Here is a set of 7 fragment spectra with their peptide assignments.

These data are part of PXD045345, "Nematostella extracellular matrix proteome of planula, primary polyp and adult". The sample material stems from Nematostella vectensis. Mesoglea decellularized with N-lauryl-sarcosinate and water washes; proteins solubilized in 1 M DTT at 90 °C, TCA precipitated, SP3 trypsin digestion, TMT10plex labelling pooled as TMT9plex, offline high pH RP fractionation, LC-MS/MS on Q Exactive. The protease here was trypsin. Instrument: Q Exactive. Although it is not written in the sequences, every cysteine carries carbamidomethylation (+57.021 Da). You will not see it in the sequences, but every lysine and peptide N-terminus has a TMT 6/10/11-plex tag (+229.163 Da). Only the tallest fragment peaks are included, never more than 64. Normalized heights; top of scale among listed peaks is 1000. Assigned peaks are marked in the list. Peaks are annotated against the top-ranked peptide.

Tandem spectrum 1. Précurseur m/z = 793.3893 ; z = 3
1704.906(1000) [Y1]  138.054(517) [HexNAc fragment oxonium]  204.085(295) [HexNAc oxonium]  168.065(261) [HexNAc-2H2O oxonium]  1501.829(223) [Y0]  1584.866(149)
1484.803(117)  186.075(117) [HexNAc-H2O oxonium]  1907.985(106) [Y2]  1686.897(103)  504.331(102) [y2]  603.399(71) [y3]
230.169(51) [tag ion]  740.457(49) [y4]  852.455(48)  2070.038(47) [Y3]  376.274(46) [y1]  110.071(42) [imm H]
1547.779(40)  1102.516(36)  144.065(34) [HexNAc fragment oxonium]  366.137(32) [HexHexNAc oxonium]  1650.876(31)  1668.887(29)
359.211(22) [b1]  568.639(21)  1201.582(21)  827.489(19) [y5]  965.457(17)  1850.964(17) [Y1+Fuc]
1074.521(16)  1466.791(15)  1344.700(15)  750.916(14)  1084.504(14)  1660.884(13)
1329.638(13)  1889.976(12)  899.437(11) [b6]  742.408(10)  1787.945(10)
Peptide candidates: {"ETN[Glycan:HexNAc2Hex2Fuc1]TSHVQK": 0.90}
Mods: an N-glycan of composition HexNAc2Hex2Fuc1 on N3
Elemental formula: C92[13C]8H166N18[15N]2O45
Calculated monoisotopic mass: 2377.1525 Da
Backbone bonds with an ion: 6 of 8
Protein match: legumain (NEMVEDRAFT_v1g233595, A7STU6)
Neutral mass: 2377.146 Da
Order not shown by the fragments: T2-T4

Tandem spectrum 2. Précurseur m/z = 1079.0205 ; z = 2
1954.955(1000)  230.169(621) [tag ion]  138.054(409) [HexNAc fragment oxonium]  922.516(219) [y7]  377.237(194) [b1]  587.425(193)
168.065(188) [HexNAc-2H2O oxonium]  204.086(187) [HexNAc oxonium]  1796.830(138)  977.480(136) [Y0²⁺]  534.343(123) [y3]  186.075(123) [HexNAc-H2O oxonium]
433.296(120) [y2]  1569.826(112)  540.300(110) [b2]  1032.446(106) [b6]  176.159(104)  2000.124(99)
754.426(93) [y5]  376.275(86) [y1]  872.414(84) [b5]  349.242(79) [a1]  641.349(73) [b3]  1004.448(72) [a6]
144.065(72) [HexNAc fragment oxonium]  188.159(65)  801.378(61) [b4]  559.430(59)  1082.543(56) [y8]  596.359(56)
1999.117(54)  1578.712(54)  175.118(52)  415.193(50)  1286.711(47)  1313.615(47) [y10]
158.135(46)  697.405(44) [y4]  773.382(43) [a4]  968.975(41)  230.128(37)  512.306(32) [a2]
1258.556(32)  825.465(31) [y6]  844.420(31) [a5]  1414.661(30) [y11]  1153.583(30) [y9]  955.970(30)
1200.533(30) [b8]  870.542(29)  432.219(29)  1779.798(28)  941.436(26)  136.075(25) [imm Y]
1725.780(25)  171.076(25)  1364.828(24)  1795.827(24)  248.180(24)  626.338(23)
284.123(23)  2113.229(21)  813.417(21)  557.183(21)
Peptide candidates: {"FYTCACPAGYTGK plus O-linked sugar of composition HexNAc1 (+203.079 Da), site not determined": 0.90}
Neutral mass: 2156.026 Da

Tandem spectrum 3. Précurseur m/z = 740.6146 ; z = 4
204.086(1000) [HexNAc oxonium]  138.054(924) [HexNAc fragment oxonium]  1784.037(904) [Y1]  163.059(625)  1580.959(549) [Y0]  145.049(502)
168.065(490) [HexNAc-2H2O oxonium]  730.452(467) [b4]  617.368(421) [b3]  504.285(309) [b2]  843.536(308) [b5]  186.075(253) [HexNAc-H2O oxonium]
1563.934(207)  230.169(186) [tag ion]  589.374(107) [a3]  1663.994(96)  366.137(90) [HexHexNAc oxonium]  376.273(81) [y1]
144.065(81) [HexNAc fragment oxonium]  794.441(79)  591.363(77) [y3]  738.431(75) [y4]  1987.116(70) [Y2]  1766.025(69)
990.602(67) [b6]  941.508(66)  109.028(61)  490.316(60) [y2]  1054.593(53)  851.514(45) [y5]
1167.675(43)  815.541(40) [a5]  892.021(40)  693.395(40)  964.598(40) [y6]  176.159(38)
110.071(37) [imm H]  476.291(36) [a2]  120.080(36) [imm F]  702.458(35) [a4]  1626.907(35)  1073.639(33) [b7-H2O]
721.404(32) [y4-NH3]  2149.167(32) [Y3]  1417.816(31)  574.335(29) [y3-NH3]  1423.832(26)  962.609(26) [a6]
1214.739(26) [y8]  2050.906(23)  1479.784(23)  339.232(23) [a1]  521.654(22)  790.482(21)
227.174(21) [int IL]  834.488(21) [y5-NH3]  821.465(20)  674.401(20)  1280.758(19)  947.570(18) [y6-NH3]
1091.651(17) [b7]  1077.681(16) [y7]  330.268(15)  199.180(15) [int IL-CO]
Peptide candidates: {"HHILLFTN[Glycan:HexNAc2Hex6]K": 0.90}
Mods: an N-glycan of composition HexNAc2Hex6 on N8
Elemental formula: C121[13C]8H209N19[15N]2O56
Calculated monoisotopic mass: 2958.4361 Da
Backbone bonds with an ion: 8 of 8
Protein match: Protein disulfide-isomerase (NEMVEDRAFT_v1g118540, A7SHH5)
Neutral mass: 2958.429 Da
Order not shown by the fragments: none

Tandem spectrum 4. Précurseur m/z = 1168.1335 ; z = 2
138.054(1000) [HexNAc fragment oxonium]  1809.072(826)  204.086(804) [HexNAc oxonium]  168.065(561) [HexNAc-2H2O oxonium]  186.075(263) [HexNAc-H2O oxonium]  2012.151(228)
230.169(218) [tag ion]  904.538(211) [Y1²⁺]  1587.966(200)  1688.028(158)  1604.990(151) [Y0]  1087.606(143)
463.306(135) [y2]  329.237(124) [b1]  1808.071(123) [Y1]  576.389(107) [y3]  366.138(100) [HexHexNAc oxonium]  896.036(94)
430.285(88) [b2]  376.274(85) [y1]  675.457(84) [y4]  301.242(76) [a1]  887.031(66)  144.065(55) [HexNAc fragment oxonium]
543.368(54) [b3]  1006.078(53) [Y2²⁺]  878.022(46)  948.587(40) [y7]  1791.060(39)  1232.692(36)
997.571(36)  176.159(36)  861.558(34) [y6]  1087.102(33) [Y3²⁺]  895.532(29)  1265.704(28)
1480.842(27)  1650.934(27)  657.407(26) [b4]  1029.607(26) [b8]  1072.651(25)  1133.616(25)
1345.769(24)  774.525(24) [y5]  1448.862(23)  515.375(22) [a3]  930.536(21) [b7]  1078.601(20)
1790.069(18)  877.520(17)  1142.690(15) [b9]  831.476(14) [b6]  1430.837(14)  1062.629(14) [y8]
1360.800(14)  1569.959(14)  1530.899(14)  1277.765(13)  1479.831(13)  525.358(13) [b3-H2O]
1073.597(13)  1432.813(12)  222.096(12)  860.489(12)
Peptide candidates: {"VTIN[Glycan:HexNAc2Hex2]SSVVISK": 0.90}
Mods: an N-glycan of composition HexNAc2Hex2 on N4
Elemental formula: C94[13C]8H177N17[15N]2O41
Calculated monoisotopic mass: 2334.2558 Da
Backbone bonds with an ion: 10 of 10
Protein match: Peptidase C1A papain C-terminal domain-containing protein (NEMVEDRAFT_v1g204928, A7S0K3)
Neutral mass: 2334.252 Da
Order not shown by the fragments: none

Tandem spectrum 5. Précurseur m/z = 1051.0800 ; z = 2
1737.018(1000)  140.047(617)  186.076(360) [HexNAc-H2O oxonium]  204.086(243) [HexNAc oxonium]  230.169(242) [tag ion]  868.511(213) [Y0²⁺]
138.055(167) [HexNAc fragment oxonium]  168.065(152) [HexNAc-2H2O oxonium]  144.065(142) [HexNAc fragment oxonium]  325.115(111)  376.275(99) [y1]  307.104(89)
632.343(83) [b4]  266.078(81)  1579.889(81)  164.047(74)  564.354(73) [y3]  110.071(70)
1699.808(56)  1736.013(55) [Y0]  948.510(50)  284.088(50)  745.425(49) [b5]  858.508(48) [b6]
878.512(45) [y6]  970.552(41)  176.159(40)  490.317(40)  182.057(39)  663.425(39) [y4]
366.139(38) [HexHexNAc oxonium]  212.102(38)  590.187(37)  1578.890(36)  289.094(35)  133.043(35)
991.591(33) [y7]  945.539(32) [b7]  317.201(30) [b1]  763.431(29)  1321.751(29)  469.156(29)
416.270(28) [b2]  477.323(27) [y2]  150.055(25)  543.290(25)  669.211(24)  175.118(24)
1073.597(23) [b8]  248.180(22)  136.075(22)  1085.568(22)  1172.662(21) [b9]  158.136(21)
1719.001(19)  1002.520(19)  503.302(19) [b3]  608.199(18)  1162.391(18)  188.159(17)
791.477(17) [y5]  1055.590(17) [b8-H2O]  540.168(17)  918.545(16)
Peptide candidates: {"SVSEILSQVSTK, carrying O-linked sugar of composition HexNAc1Hex1 (+365.132 Da) at an undetermined site": 0.90}
Neutral mass: 2100.145 Da

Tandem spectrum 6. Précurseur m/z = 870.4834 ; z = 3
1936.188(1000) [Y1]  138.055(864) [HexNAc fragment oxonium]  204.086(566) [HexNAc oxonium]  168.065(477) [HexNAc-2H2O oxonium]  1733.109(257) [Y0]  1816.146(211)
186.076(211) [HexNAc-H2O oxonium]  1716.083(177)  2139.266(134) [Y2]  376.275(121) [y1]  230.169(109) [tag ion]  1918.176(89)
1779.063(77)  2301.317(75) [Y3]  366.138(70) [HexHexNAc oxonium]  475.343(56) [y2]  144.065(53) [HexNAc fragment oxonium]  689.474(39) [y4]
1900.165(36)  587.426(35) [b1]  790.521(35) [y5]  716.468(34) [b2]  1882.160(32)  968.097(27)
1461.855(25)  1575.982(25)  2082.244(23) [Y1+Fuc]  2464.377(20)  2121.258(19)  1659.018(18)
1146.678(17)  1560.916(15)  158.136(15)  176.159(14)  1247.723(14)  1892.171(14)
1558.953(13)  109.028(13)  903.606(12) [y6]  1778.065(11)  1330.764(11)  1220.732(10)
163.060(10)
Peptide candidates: {"KEN[Glycan:HexNAc2Hex2Fuc1]LTTLVK": 0.90}
Mods: an N-glycan of composition HexNAc2Hex2Fuc1 on N3
Elemental formula: C104[13C]12H200N17[15N]3O45
Calculated monoisotopic mass: 2608.4290 Da
Backbone bonds with an ion: 7 of 8
Protein match: FAS1 domain-containing protein (NEMVEDRAFT_v1g957, A7SGF8)
Neutral mass: 2608.428 Da
Order not shown by the fragments: T6-L7

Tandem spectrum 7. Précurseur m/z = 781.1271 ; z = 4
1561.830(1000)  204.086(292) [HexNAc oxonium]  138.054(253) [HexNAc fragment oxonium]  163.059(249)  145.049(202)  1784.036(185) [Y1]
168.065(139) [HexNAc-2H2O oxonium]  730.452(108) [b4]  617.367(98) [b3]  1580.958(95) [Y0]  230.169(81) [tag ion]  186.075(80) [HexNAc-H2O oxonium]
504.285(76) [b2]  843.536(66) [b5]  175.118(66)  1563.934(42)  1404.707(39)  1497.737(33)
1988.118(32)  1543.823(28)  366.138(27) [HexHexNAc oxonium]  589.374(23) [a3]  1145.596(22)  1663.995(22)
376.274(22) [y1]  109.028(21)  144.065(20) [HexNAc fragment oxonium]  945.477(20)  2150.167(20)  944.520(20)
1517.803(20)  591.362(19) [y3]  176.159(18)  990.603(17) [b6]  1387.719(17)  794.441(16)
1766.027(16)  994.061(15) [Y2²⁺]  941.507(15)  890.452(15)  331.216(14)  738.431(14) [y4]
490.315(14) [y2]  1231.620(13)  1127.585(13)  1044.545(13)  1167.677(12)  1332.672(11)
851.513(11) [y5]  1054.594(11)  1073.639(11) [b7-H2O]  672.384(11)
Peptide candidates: {"HHILLFTN[Glycan:HexNAc2Hex7]K": 0.90}
Mods: an N-glycan of composition HexNAc2Hex7 on N8
Elemental formula: C127[13C]8H219N19[15N]2O61
Calculated monoisotopic mass: 3120.4889 Da
Backbone bonds with an ion: 7 of 8
Protein match: Protein disulfide-isomerase (NEMVEDRAFT_v1g118540, A7SHH5)
Neutral mass: 3120.479 Da
Order not shown by the fragments: H1-H2